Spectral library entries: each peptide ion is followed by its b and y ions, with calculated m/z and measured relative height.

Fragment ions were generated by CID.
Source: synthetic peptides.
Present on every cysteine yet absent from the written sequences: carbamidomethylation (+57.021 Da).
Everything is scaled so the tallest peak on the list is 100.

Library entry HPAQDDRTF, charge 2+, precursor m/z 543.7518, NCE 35
* 475.222 <100> [y8^2+]
* 852.385 <91> [y7]
* 235.119 <72> [b2]
* 949.437 <18> [y8]
* 538.262 <16> [y4]
* 781.348 <15> [y6]
* 423.235 <12> [y3]
* 461.212 <8> [b8^2+]
* 267.134 <3> [y2]
* 434.215 <3> [b4]
* 653.289 <3> [y5]
* 217.611 <2> [b4^2+]
* 306.156 <2> [b3]
* 410.688 <2> [b7^2+]
* 664.269 <2> [b6]

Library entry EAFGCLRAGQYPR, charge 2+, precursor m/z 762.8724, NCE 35
* 698.351 <100> [y12^2+]
* 691.352 <29> [y6]
* 1253.573 <20> [b11]
* 620.315 <16> [y5]
* 1090.510 <9> [b10]
* 834.393 <8> [b7]
* 662.833 <7> [y11^2+]
* 272.172 <6> [y2]
* 435.235 <6> [y3]
* 589.298 <6> [y10^2+]
* 480.772 <4> [y8^2+]
* 962.451 <4> [b9]
* 1350.626 <4> [b12]
* 560.788 <3> [y9^2+]
* 905.430 <3> [b8]
* 563.294 <2> [y4]
* 545.759 <1> [b10^2+]

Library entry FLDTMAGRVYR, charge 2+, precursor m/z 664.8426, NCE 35
* 477.234 <100> [b4]
* 1154.566 <13> [b10]
* 534.766 <9> [y9^2+]
* 437.251 <4> [y3]
* 376.187 <3> [b3]
* 591.308 <3> [y10^2+]
* 608.275 <3> [b5]
* 650.373 <3> [y5]
* 892.435 <3> [b8]
* 991.503 <3> [b9]
* 261.160 <2> [b2]
* 338.182 <2> [y2]
* 426.729 <2> [y7^2+]
* 721.410 <2> [y6]
* 679.312 <1> [b6]
* 852.451 <1> [y7]
* 1068.526 <1> [y9]

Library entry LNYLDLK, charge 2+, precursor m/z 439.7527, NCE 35
* 651.371 <100> [y5]
* 260.197 <42> [y2]
* 228.134 <33> [b2]
* 619.309 <33> [b5]
* 488.308 <22> [y4]
* 765.414 <19> [y6]
* 375.224 <13> [y3]
* 391.198 <11> [b3]
* 147.113 <3> [y1]
* 504.282 <3> [b4]
* 326.189 <2> [y5^2+]
* 732.393 <2> [b6]

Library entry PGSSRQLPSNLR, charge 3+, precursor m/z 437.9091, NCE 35
* 607.834 <100> [y11^2+]
* 350.211 <41> [y6^2+]
* 586.331 <37> [y5]
* 579.323 <20> [y10^2+]
* 363.698 <16> [b7^2+]
* 293.669 <15> [y5^2+]
* 489.278 <6> [y4]
* 307.156 <5> [b6^2+]
* 535.807 <5> [y9^2+]
* 726.389 <5> [b7]
* 412.225 <3> [b8^2+]
* 613.305 <3> [b6]
* 155.081 <2> [b2]
* 243.127 <2> [b5^2+]
* 402.246 <2> [y3]
* 569.304 <2> [b11^2+]
* 485.247 <1> [b5]
* 699.415 <1> [y6]

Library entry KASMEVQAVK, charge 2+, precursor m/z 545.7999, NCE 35
* 962.498 <100> [y9]
* 891.460 <84> [y8]
* 944.487 <43> [b9]
* 845.419 <26> [b8]
* 673.388 <17> [y6]
* 804.428 <14> [y7]
* 646.323 <9> [b6]
* 774.381 <9> [b7]
* 200.139 <8> [b2]
* 317.218 <8> [y3]
* 423.213 <7> [b8^2+]
* 246.181 <6> [y2]
* 445.277 <6> [y4]
* 418.212 <4> [b4]
* 287.171 <2> [b3]
* 387.694 <2> [b7^2+]
* 446.234 <2> [y8^2+]
* 472.747 <2> [b9^2+]

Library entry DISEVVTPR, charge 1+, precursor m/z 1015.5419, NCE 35
* 900.515 <100> [y8]
* 571.356 <22> [y5]
* 544.261 <5> [b5]
* 787.431 <4> [y7]
* 316.150 <2> [b3]
* 445.193 <2> [b4]
* 643.330 <2> [b6]
* 744.377 <2> [b7]
* 373.219 <1> [y3]
* 472.288 <1> [y4]
* 700.399 <1> [y6]

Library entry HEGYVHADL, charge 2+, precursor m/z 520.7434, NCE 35
* 455.225 <100> [y4]
* 362.164 <53> [b6^2+]
* 397.683 <31> [b7^2+]
* 586.262 <25> [b5]
* 774.378 <21> [y7]
* 267.109 <14> [b2]
* 723.321 <13> [b6]
* 903.421 <8> [y8]
* 487.194 <3> [b4]
* 247.129 <2> [y2]
* 318.166 <2> [y3]
* 324.130 <2> [b3]
* 554.293 <2> [y5]
* 794.358 <2> [b7]

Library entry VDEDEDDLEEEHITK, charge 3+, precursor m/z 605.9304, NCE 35
* 801.344 <100> [y13^2+]
* 858.858 <49> [y14^2+]
* 736.823 <24> [y12^2+]
* 679.310 <12> [y11^2+]
* 215.103 <6> [b2]
* 499.761 <4> [y8^2+]
* 614.788 <3> [y10^2+]
* 557.275 <2> [y9^2+]
* 588.215 <2> [b5]
* 728.273 <2> [b12^2+]
* 756.389 <2> [y6]
* 885.431 <2> [y7]
* 344.145 <1> [b3]
* 498.303 <1> [y4]
* 627.346 <1> [y5]
* 818.269 <1> [b7]

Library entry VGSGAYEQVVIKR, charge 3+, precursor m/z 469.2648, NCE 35
* 653.859 <100> [y12^2+]
* 625.349 <56> [y11^2+]
* 517.803 <23> [y8^2+]
* 581.833 <22> [y10^2+]
* 553.322 <11> [y9^2+]
* 157.097 <5> [b2]
* 372.188 <5> [b5]
* 436.272 <5> [y7^2+]
* 515.366 <3> [y4]
* 616.338 <3> [b12^2+]
* 244.129 <2> [b3]
* 416.298 <2> [y3]